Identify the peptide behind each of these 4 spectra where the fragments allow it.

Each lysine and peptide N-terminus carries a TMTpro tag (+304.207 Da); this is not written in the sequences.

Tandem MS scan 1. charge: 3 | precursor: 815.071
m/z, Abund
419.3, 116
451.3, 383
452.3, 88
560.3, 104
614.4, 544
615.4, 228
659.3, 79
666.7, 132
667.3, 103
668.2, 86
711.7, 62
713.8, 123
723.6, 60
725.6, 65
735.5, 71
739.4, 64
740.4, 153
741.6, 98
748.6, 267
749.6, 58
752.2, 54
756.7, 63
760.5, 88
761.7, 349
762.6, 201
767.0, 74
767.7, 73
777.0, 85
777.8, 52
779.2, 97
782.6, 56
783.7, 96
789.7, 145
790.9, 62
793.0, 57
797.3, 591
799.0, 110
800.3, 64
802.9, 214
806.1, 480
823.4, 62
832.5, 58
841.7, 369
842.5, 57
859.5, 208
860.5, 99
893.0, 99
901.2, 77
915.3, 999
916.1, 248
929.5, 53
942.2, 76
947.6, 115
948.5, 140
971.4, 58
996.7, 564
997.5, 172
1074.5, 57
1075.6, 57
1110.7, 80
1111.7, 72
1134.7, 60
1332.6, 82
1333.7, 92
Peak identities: 915.3 -> b(13)²⁺ | 996.7 -> b(14)²⁺ | 614.4 -> y(2) | 451.3 -> y(1) | 841.7 -> b(12)²⁺ | 748.6 -> b(10)²⁺ | 615.4 -> y(2) isotope | 859.5 -> b(5) | 419.3 -> b(1) | 947.6 -> y(5) | 860.5 -> b(5) isotope | 452.3 -> y(1) isotope | 777.0 -> b(11)²⁺ | 1332.6 -> b(9) | 1110.7 -> y(6) | 1111.7 -> y(6) isotope | 739.4 -> b(10)-H2O²⁺ | 832.5 -> b(12)-H2O²⁺ | 1074.5 -> b(7)
Top candidate: NPDDISQEEYGEFYK with an M+1 precursor
Match confidence: highly likely
Alternatives: NPDDISQ[Deamidated]EEYGEFYK (less likely)
Elemental formula: C97[13C]14H162N20[15N]4O37
Theoretical neutral mass: 2441.1884 Da
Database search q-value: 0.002
From protein: Heat shock protein 83 (Hsp83, P02828)
Position in protein: 285-299
Organism: Drosophila melanogaster
Observed mass: 2442.191 Da (M+1 peak)

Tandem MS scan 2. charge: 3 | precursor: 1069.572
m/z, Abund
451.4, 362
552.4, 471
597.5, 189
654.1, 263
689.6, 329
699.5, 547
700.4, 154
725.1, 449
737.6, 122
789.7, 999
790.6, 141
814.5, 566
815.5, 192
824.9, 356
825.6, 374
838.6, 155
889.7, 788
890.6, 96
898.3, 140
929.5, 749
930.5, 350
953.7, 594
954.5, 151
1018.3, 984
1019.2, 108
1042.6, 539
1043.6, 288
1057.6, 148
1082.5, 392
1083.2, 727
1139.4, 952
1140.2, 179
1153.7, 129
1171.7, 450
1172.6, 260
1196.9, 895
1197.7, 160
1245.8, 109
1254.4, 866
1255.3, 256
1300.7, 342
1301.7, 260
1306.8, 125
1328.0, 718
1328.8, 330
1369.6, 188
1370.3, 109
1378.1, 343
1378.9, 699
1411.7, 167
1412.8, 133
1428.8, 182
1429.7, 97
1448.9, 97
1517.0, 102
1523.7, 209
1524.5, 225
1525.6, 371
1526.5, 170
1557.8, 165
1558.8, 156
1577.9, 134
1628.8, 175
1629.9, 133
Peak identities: 789.7 -> b(9)²⁺ | 1018.3 -> b(13)²⁺ | 1139.4 -> b(15)²⁺ | 1196.9 -> b(16)²⁺ | 1254.4 -> b(17)²⁺ | 889.7 -> b(11)²⁺ | 929.5 -> y(5) | 1328.0 -> b(18)²⁺ | 953.7 -> b(12)²⁺ | 814.5 -> y(4) | 699.5 -> y(3) | 1042.6 -> y(6) | 552.4 -> y(2) | 1171.7 -> y(7) | 725.1 -> b(8)²⁺ | 1082.5 -> b(14)²⁺ | 451.4 -> y(1) | 824.9 -> b(10)²⁺ | 930.5 -> y(5) isotope | 1378.1 -> b(19)²⁺ | 1300.7 -> y(8) | 689.6 -> b(7)²⁺ | 1043.6 -> y(6) isotope | 654.1 -> b(6)²⁺ | 1172.6 -> y(7) isotope | 1301.7 -> y(8) isotope | 815.5 -> y(4) isotope | 597.5 -> b(5)²⁺ | 1428.8 -> y(9) | 1628.8 -> y(11) | 1411.7 -> y(9)-NH3 | 1557.8 -> y(10) | 1558.8 -> y(10) isotope | 838.6 -> b(2) | 700.4 -> y(3) isotope | 1577.9 -> b(9) | 1629.9 -> y(11) isotope | 1412.8 -> y(9)-NH3 isotope | 1153.7 -> y(7)-H2O | 1306.8 -> b(6) | 737.6 -> b(1) | 1429.7 -> y(9) isotope | 1448.9 -> b(8)
Top candidate: KTPEELAAEAEQEELDDFTK with an M+1 precursor
Match confidence: highly likely
Alternatives: KTPEELAAEAEQ[Deamidated]EELDDFTK (less likely)
Elemental formula: C122[13C]21H228N26[15N]6O49
Theoretical neutral mass: 3204.6860 Da
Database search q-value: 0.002
Observed mass: 3205.694 Da (M+1 peak)

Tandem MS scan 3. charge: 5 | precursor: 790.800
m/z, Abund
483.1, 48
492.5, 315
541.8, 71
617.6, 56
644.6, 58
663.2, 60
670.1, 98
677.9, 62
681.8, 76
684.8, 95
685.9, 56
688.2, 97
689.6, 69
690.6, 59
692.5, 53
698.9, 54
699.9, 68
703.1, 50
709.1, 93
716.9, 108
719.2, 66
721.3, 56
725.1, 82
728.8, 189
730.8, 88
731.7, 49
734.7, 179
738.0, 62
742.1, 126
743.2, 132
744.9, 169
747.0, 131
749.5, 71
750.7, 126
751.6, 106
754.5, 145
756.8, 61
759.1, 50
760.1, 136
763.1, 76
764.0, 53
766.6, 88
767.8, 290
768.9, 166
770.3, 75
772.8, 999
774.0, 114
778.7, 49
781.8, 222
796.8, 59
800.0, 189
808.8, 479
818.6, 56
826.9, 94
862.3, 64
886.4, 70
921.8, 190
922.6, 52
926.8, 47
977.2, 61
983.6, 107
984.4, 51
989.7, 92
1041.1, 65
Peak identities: 492.5 -> y(9)²⁺ | 921.8 -> y(16)²⁺ | 983.6 -> y(9) | 670.1 -> b(8)²⁺ | 688.2 -> y(6) | 886.4 -> y(8) | 984.4 -> y(9) isotope
Top candidate: QQQQHQQQQQQQQQPVHHHNHPPTASQLNR with an M+2 precursor
Match confidence: about even
Alternatives: -
Observed mass: 3948.964 Da (M+2 peak)

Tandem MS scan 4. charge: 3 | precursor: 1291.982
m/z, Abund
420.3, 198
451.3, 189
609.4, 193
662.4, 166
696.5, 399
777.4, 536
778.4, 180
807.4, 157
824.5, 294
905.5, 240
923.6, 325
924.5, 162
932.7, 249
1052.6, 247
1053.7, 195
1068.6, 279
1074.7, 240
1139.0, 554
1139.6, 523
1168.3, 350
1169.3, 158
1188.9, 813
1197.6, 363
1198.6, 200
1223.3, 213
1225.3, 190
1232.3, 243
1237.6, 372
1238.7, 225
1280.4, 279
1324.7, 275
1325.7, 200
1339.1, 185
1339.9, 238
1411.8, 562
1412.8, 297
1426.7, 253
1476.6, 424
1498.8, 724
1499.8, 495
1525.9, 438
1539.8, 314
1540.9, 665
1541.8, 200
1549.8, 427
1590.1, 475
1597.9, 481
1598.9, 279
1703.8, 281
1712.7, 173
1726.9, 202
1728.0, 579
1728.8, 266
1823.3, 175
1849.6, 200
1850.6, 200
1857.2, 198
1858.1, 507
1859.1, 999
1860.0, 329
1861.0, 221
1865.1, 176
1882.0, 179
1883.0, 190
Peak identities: 1188.9 -> b(17)²⁺ | 1498.8 -> y(12) | 1728.0 -> y(28)²⁺ | 1411.8 -> y(11) | 1139.0 -> b(16)²⁺ | 777.4 -> b(4) | 1499.8 -> y(12) isotope | 1597.9 -> y(13) | 1590.1 -> b(25)²⁺ | 1525.9 -> b(24)²⁺ | 1476.6 -> b(23)²⁺ | 696.5 -> y(4) | 1237.6 -> y(9) | 1197.6 -> b(7) | 1168.3 -> y(19)²⁺ | 923.6 -> y(6) | 1539.8 -> b(10) | 1412.8 -> y(11) isotope | 824.5 -> y(5) | 1598.9 -> y(13) isotope | 1068.6 -> b(6) | 1324.7 -> y(10) | 1426.7 -> b(9) | 932.7 -> y(15)²⁺ | 1052.6 -> y(7) | 1232.3 -> b(18)²⁺ | 905.5 -> b(5) | 1074.7 -> b(15)²⁺ | 1238.7 -> y(9) isotope | 1223.3 -> b(18)-H2O²⁺ | 1726.9 -> y(14) | 1198.6 -> b(7) isotope | 1325.7 -> y(10) isotope | 420.3 -> b(1) | 609.4 -> y(3) | 1883.0 -> b(13) isotope | 451.3 -> y(1) | 778.4 -> b(4) isotope | 1882.0 -> b(13) | 1712.7 -> b(28)²⁺ | 662.4 -> b(3) | 924.5 -> y(6) isotope | 807.4 -> y(5)-NH3
Top candidate: DIEN[Deamidated]QYETQITQIEHEVSSSGQEVQSSAK
Match confidence: highly likely
Alternatives: DIENQ[Deamidated]YETQITQIEHEVSSSGQEVQSSAK (less likely)
Elemental formula: C151[13C]14H263N39[15N]4O63
Theoretical neutral mass: 3872.9049 Da
From protein: Keratin, type I cytoskeletal 9 (KRT9, P35527)
Position in protein: 340-368
Organism: Homo sapiens
Observed mass: 3872.924 Da

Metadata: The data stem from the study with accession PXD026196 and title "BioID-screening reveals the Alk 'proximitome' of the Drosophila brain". Organism: Drosophila melanogaster. Conditions of this sample: material: larval brain; extract: streptavidin pull-down of biotinylated proteins. Proteolysis was carried out with trypsin. Peptides were fragmented with CID and the spectra were recorded on Orbitrap Fusion Lumos. Fragments were measured at unit resolution, so match them within 0.5 m/z.